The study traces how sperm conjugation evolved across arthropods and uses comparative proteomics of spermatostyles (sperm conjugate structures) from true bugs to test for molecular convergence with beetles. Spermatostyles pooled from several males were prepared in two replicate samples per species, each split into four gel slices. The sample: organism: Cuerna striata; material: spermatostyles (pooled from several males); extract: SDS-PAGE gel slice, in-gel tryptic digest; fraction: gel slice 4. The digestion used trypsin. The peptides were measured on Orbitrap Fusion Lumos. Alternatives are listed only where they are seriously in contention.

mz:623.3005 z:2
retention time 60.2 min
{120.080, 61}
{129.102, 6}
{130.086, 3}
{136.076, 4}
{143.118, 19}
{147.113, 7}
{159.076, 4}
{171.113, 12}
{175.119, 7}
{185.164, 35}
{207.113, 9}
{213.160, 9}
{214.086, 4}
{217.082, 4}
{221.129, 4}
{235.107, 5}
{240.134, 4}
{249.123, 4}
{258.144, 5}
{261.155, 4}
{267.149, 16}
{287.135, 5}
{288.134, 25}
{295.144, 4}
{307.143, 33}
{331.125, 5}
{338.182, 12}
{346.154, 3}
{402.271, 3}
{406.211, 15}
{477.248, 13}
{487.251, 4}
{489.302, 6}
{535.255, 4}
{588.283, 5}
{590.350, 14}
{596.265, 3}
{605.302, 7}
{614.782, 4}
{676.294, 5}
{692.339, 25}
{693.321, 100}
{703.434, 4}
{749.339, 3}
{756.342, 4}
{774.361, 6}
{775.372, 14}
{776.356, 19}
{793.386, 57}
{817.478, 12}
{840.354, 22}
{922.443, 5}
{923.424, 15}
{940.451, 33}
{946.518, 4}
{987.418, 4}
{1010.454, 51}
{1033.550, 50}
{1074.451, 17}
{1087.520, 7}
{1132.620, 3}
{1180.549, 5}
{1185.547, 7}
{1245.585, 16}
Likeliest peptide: GTFFTSQAVC(+57.02)K
Estimated probability: 99%
Competing matches: n/a
Formula: C55H84N14O17S | Monoisotopic mass: 1244.5860 Da | Precursor error: +0.4 ppm | Protein match: Uncharacterized protein (g.17565, A0A1B6GXU9) | Location: 105-115 | Neutral mass: 1244.586 Da
Peak assignments: 120.080 (imm(F)); 129.102 (y1-18); 130.086 (y1-17); 147.113 (y1); 159.076 (b2); 221.129 (internal TF-28); 249.123 (internal TF); 267.149 (internal FF-28); 287.135 (internal SQA); 288.134 (b3-18); 295.144 (internal FF); 307.143 (y2); 406.211 (y3); 477.248 (y4); 535.255 (y9-18(2+)); 588.283 (y5-17); 605.302 (y5); 614.782 (precursor-17(2+)); 692.339 (y6); 775.372 (y7-18); 776.356 (y7-17); 793.386 (y7); 923.424 (y8-17); 940.451 (y8); 1087.520 (y9); 1245.585 (precursor)
Likely also present: AVSFM(+15.99)PEEYR/2 at m/z 622.78, with 171.113 (b2); 175.119 (y1); 258.144 (b3); 338.182 (y2); 596.265 (y4); 693.321 (y5); 840.354 (y6); 987.418 (y7); 1074.451 (y8)